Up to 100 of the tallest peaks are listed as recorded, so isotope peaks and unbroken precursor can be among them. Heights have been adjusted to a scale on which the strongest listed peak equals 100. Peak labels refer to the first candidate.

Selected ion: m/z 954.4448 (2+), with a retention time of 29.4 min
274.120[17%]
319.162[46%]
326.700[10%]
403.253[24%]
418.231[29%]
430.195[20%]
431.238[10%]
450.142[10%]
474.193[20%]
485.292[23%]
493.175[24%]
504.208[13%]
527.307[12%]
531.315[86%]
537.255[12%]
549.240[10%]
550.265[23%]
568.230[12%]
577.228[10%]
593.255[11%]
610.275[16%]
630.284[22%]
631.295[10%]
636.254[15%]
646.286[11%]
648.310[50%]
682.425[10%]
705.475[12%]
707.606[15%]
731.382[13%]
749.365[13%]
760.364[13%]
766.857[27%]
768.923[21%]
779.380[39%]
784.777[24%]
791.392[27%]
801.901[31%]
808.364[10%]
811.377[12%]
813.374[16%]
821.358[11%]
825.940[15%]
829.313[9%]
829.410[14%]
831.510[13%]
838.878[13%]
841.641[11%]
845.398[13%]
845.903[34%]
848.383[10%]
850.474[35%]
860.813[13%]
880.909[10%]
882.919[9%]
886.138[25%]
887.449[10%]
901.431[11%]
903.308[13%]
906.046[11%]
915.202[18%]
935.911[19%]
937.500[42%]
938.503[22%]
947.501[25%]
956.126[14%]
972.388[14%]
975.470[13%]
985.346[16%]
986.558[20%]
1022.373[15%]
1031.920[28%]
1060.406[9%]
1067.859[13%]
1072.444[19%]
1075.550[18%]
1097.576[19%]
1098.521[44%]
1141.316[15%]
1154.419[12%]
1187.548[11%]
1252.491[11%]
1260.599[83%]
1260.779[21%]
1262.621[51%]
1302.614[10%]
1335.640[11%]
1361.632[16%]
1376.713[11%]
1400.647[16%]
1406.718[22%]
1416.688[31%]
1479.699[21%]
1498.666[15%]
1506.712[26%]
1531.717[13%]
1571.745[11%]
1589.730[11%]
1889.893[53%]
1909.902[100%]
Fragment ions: 319.162 [y3], 418.231 [y4], 531.315 [y5], 850.474 [y8], 937.500 [y9], 1260.599 [y11], 1416.688 [y13], 1531.717 [y14], 845.398 [y16++], 880.909 [y17++], 549.240 [b6], 648.310 [b7], 811.377 [b8], 1589.730 [b15], 474.193 [b5-H2O], 630.284 [b7-H2O], 1571.745 [b15-H2O], 938.503 [y9 13C]
Possible sequences:
  FASADGVYC[Carbamidomethyl]SGYVIVN[Deamidated]GK (very likely)
Molecular formula: C85H126N20O28S; Calculated mass: 1906.8771 Da; Matched intensity: 27%; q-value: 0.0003; Neutral mass: 1906.875 Da

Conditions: Sampled organism(s): Phytophthora nicotianae. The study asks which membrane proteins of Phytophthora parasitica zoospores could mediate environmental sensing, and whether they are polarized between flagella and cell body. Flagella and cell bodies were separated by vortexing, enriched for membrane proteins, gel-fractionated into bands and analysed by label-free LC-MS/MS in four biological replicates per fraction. Experimental condition: material: zoospore flagella membrane fraction; time: zoospore stage; medium: V8 liquid medium, then 2% water agar for 7 days, zoospores released in water; extract: membrane-enriched (Mem-PER), SDS-PAGE gel band in-gel tryptic digest. Proteins were proteolysed with trypsin. The instrument in this experiment was timsTOF Pro.